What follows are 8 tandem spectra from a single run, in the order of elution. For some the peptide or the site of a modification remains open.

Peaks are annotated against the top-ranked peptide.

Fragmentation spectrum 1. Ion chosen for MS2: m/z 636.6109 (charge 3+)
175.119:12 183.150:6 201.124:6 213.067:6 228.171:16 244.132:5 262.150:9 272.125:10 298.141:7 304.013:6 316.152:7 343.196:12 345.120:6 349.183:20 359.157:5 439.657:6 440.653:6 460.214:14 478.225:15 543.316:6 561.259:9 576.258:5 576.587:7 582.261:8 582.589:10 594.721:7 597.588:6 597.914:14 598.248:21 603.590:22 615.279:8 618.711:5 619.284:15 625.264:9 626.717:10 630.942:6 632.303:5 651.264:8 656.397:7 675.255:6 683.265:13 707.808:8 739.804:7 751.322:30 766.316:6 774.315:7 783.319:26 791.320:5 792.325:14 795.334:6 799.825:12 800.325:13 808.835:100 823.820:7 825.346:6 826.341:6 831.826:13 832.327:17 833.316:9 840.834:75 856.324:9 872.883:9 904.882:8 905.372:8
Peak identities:
* 175.119 = y(1)
* 262.150 = y(2)
* 349.183 = y(3)
* 478.225 = y(4)
* 625.264 = y(5)
* 856.324 = y(7)
* 626.717 = y(10) 2+
* 683.265 = y(11) 2+
* 739.804 = y(12) 2+
* 783.319 = y(13) 2+
* 840.834 = y(14) 2+
* 904.882 = y(15) 2+
* 603.590 = y(15) 3+
* 228.171 = b(2)
* 343.196 = b(3)
* 543.316 = b(5)
* 656.397 = b(6)
* 460.214 = y(4)-H2O
* 561.259 = y(5)-CH4SO
* 632.303 = y(6)-CH4SO
* 792.325 = y(7)-CH4SO
* 594.721 = y(10)-CH4SO 2+
* 651.264 = y(11)-CH4SO 2+
* 707.808 = y(12)-CH4SO 2+
* 751.322 = y(13)-CH4SO 2+
* 774.315 = y(13)-H2O 2+
* 808.835 = y(14)-CH4SO 2+
* 831.826 = y(14)-H2O 2+
* 832.327 = y(14)-NH3 2+
* 872.883 = y(15)-CH4SO 2+
* 615.279 = p-CH4SO 3+
* 630.942 = p-NH3 3+
* 201.124 = internal SL
* 298.141 = internal DSL-H2O
* 316.152 = internal DSL
Candidate: VKDSLIC(+57.02)VDC(+57.02)AM(+15.99)ESSR, carrying a sodium ion in place of a proton (+21.982 Da) at an undetermined site
Assignment confidence: 90%
Protein's organism: Homo sapiens

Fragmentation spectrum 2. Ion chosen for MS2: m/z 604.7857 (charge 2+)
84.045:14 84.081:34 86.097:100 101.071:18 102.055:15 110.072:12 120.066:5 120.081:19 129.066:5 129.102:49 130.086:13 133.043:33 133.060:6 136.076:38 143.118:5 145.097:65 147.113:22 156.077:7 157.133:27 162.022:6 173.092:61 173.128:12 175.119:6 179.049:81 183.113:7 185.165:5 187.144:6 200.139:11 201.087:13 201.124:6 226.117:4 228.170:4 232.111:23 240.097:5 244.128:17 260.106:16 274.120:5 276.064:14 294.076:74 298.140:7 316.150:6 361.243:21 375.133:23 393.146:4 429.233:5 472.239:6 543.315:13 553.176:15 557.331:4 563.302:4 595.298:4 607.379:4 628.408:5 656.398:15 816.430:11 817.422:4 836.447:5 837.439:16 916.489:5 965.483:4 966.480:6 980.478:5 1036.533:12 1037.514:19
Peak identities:
* 179.049 = y(1)
* 294.076 = y(2)
* 393.146 = y(3)
* 553.176 = y(4)
* 228.170 = b(2)
* 543.315 = b(5)
* 656.398 = b(6)
* 816.430 = b(7)
* 276.064 = y(2)-H2O
* 375.133 = y(3)-H2O
* 628.408 = a(6)
* 298.140 = internal DSL-H2O
* 316.150 = internal DSL
* 429.233 = internal DSLI
* 84.081 = K-NH3 immonium
* 86.097 = L/I immonium
* 133.043 = C(cam) immonium
Candidate: VKDSLIC(+57.02)VDC(+57.02)
Assignment confidence: 99%
Formula: C49H85N13O18S2
Precursor error: -0.7 ppm
Bond coverage: 6 of 9
Protein's organism: Homo sapiens
Termini: one end was not made by the enzyme
Order not shown by the fragments: V1-K2, D3-L5

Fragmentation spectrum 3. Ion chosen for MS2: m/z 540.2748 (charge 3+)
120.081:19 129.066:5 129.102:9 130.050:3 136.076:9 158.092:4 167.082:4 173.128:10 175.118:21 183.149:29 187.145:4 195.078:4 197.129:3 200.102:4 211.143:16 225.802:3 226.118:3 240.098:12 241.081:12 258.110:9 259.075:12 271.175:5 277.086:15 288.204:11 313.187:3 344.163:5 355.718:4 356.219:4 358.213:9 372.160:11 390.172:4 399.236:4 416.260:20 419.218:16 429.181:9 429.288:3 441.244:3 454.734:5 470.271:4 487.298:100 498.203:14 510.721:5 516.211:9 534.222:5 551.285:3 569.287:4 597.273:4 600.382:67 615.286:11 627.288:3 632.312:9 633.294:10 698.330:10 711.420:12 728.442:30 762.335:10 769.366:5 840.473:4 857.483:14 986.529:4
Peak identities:
* 175.118 = y(1)
* 288.204 = y(2)
* 416.260 = y(3)
* 487.298 = y(4)
* 600.382 = y(5)
* 728.442 = y(6)
* 857.483 = y(7)
* 986.529 = y(8)
* 277.086 = b(2)
* 390.172 = b(3)
* 534.222 = b(5)
* 633.294 = b(6)
* 762.335 = b(7)
* 158.092 = y(1)-NH3
* 271.175 = y(2)-NH3
* 399.236 = y(3)-NH3
* 470.271 = y(4)-NH3
* 711.420 = y(6)-NH3
* 259.075 = b(2)-H2O
* 372.160 = b(3)-H2O
* 429.181 = b(4)-H2O
* 516.211 = b(5)-H2O
* 615.286 = b(6)-H2O
* 200.102 = internal AQ
* 240.098 = internal EQ-H2O
* 258.110 = internal EQ
* 313.187 = internal QLA
* 441.244 = internal QLAQ
Candidate: EM(+15.99)IGSVEEQLAQLR
Assignment confidence: 99%
Formula: C67H115N19O25S
Precursor error: -0.4 ppm
Bond coverage: 11 of 13
Protein's organism: Homo sapiens
Termini: one end was not made by the enzyme
Order not shown by the fragments: E1-M2, G4-S5

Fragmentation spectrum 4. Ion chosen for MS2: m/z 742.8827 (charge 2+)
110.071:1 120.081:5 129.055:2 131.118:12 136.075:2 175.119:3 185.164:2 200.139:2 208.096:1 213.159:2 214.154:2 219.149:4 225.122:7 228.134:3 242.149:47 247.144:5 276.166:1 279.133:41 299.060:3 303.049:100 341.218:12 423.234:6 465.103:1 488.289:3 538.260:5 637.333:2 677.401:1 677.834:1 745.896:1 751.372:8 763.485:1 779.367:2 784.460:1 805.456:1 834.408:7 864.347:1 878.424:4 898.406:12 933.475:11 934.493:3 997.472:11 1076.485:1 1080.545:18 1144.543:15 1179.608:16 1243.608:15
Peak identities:
* 175.119 = y(1)
* 276.166 = y(2)
* 423.234 = y(3)
* 538.260 = y(4)
* 637.333 = y(5)
* 751.372 = y(6)
* 898.406 = y(7)
* 997.472 = y(8)
* 1144.543 = y(9)
* 1243.608 = y(10)
* 242.149 = b(2)
* 341.218 = b(3)
* 488.289 = b(4)
* 834.408 = y(7)-CH4SO
* 933.475 = y(8)-CH4SO
* 1080.545 = y(9)-CH4SO
* 1179.608 = y(10)-CH4SO
* 225.122 = b(2)-NH3
* 214.154 = a(2)
* 120.081 = F immonium
Candidate: IQVFVM(+15.99)NVDFTR
Assignment confidence: 99%
Formula: C67H105N17O19S
Precursor error: +1.0 ppm
Bond coverage: 10 of 11
Protein's organism: Homo sapiens
Termini: one end was not made by the enzyme
Order not shown by the fragments: I1-Q2

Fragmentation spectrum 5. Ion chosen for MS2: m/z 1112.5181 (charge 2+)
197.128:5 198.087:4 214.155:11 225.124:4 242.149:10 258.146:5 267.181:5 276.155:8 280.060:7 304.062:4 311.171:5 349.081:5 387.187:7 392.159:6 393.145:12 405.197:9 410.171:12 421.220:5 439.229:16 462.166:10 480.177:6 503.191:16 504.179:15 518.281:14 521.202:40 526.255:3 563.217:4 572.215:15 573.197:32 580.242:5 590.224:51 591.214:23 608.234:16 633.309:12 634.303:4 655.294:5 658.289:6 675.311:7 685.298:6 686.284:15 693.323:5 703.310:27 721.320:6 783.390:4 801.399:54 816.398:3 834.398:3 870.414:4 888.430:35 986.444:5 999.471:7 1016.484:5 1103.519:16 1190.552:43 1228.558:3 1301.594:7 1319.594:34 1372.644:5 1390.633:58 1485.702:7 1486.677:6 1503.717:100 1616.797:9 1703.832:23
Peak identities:
* 276.155 = y(2)
* 405.197 = y(3)
* 518.281 = y(4)
* 633.309 = y(5)
* 801.399 = y(7)
* 888.430 = y(8)
* 1016.484 = y(9)
* 1103.519 = y(10)
* 1190.552 = y(11)
* 1319.594 = y(12)
* 1390.633 = y(13)
* 1503.717 = y(14)
* 1616.797 = y(15)
* 1703.832 = y(16)
* 242.149 = b(2)
* 393.145 = b(3)
* 521.202 = b(4)
* 608.234 = b(5)
* 721.320 = b(6)
* 834.398 = b(7)
* 258.146 = y(2)-H2O
* 387.187 = y(3)-H2O
* 783.390 = y(7)-H2O
* 870.414 = y(8)-H2O
* 999.471 = y(9)-NH3
* 1301.594 = y(12)-H2O
* 1485.702 = y(14)-H2O
* 1486.677 = y(14)-NH3
* 225.124 = b(2)-NH3
* 503.191 = b(4)-H2O
* 504.179 = b(4)-NH3
* 590.224 = b(5)-H2O
* 703.310 = b(6)-H2O
* 816.398 = b(7)-H2O
* 214.155 = a(2)
* 580.242 = a(5)
* 693.323 = a(6)
* 280.060 = internal C(+47.98)Q
* 480.177 = internal IC(+47.98)QS
* 655.294 = internal PADLEE
Candidate: QIC(+47.98)QSILAESSQSPADLEEK
Assignment confidence: 90%
Formula: C90H150N24O39S
Precursor error: +0.2 ppm
Bond coverage: 16 of 19
Protein's organism: Homo sapiens
Order not shown by the fragments: Q1-I2, P14-A15, E19-K20

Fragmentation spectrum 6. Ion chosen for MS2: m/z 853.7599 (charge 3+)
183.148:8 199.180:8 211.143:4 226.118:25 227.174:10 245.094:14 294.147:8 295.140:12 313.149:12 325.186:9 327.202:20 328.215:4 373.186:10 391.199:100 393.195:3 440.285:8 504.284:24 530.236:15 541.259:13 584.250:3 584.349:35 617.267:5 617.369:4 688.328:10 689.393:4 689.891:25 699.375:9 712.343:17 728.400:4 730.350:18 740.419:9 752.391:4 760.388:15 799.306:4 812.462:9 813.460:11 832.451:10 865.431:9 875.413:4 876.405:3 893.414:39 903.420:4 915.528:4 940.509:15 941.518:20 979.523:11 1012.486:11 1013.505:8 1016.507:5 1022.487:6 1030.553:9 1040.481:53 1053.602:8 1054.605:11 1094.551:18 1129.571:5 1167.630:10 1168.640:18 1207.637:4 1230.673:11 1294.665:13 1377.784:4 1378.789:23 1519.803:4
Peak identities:
* 294.147 = y(2)
* 391.199 = y(3)
* 504.284 = y(4)
* 617.369 = y(5)
* 832.451 = y(7)
* 979.523 = y(8)
* 1094.551 = y(9)
* 1207.637 = y(10)
* 1294.665 = y(11)
* 760.388 = y(13) 2+
* 530.236 = b(4)
* 617.267 = b(5)
* 730.350 = b(6)
* 893.414 = b(7)
* 1040.481 = b(8)
* 327.202 = y(3)-CH4SO
* 373.186 = y(3)-H2O
* 440.285 = y(4)-CH4SO
* 728.400 = y(6)-NH3
* 915.528 = y(8)-CH4SO
* 1030.553 = y(9)-CH4SO
* 1230.673 = y(11)-CH4SO
* 712.343 = b(6)-H2O
* 875.413 = b(7)-H2O
* 1012.486 = a(8)
* 183.148 = internal LP-CO
* 199.180 = internal IL-CO
* 211.143 = internal LP
* 226.118 = internal PQ
* 227.174 = internal IL
* 245.094 = internal PM(+15.99)
* 295.140 = internal PQS-H2O
* 313.149 = internal PQS
* 541.259 = internal PQSLD
* 688.328 = internal PQSLDF
Candidate: KIC(+47.98)HSLYFPQSLDFSQILPM(+15.99)K
Assignment confidence: 50%

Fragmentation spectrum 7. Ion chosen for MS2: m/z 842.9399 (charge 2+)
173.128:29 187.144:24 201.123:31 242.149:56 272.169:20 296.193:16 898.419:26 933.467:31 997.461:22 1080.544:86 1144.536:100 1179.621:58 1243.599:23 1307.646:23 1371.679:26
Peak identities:
* 898.419 = y(7)
* 997.461 = y(8)
* 1144.536 = y(9)
* 1243.599 = y(10)
* 1371.679 = y(11)
* 201.123 = b(2)
* 1080.544 = y(9)-CH4SO
* 296.193 = b(3)-H2O
* 173.128 = a(2)
* 242.149 = internal IQ
Candidate: SLIQVFVM(+15.99)NVDFTR
Assignment confidence: 90%
Formula: C76H121N19O22S
Precursor error: -0.1 ppm
Bond coverage: 6 of 13
Protein's organism: Homo sapiens
Termini: one end was not made by the enzyme
Order not shown by the fragments: S1-L2, M8-R14

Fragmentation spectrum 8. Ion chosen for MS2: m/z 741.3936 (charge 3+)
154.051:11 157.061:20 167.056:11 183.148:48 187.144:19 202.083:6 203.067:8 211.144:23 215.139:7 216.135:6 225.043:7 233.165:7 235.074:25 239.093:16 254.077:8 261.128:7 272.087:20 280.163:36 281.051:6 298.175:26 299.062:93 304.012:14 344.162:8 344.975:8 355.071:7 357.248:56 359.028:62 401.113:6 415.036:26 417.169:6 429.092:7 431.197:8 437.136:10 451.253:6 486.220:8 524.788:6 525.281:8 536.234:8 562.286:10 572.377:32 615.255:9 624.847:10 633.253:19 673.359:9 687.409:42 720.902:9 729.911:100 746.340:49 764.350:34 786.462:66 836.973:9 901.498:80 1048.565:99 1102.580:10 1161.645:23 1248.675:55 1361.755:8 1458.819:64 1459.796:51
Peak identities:
* 357.248 = y(3)
* 572.377 = y(5)
* 687.409 = y(6)
* 786.462 = y(7)
* 901.498 = y(8)
* 451.253 = y(8) 2+
* 1048.565 = y(9)
* 524.788 = y(9) 2+
* 1161.645 = y(10)
* 1248.675 = y(11)
* 624.847 = y(11) 2+
* 1361.755 = y(12)
* 1458.819 = y(13)
* 729.911 = y(13) 2+
* 836.973 = y(15) 2+
* 203.067 = b(2)
* 437.136 = b(4)
* 764.350 = b(7)
* 720.902 = y(13)-H2O 2+
* 272.087 = b(3)-H2O
* 486.220 = b(5)-CH4SO
* 633.253 = b(6)-H2O
* 746.340 = b(7)-H2O
* 183.148 = internal LP-CO
* 187.144 = internal LT-CO
* 211.144 = internal LP
* 215.139 = internal LT
* 216.135 = internal SK
* 235.074 = internal SM(+15.99)
* 261.128 = internal M(+15.99)L
* 280.163 = internal PLS-H2O
* 298.175 = internal PLS
* 673.359 = internal PLSLFD
Candidate: N(+0.98)SSM(+15.99)LTLPLSLFDVDSKPLK
Assignment confidence: 95%
Formula: C99H164N22O33S
Precursor error: +1.7 ppm
Bond coverage: 13 of 19
Protein's organism: Homo sapiens
Order not shown by the fragments: N1-S2, S3-M4, T6-L7, S16-K17, P18-K20

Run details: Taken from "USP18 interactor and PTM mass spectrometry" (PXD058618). Organism: Homo sapiens. Digestion was done with trypsin. Tandem mass spectra were obtained on Q Exactive HF by means of HCD fragmentation.